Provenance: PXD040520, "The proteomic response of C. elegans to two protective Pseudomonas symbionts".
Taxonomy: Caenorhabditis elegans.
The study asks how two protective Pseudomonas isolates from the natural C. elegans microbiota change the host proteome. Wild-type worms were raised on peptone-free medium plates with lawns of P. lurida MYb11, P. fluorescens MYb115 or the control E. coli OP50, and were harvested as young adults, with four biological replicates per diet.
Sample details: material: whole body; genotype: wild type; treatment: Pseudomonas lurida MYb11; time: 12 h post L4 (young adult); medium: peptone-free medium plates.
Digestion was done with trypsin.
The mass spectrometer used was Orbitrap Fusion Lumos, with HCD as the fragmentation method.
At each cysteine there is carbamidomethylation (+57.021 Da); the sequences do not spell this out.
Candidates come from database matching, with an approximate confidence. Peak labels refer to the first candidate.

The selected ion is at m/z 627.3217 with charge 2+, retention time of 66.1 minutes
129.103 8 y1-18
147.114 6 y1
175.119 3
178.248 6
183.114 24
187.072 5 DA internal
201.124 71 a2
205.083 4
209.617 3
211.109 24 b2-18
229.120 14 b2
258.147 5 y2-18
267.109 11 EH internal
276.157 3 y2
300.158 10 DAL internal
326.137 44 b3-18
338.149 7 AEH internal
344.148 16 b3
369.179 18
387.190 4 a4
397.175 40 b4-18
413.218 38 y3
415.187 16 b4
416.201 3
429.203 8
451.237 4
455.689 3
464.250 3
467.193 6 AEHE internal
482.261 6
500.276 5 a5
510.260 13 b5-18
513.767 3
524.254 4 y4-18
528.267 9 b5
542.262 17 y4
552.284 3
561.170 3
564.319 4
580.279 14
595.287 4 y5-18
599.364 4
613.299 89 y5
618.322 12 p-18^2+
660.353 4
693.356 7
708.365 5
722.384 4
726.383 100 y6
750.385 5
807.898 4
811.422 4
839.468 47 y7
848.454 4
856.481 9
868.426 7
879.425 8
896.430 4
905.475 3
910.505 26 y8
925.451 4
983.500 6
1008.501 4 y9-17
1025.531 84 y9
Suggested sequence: EVDALIAEHEK
Conf.: very high, 99%
Modifications: none | Chemical formula: C54H88N14O20 | Precursor error: -0.9 ppm | Matched intensity: 79% | Bond coverage: 9 of 10 | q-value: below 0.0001 | Source protein: Proteasome subunit alpha type-4 (pas-3, Q9N599) | Protein positions: 229-239 | Order not fixed by the main ion series: E1-V2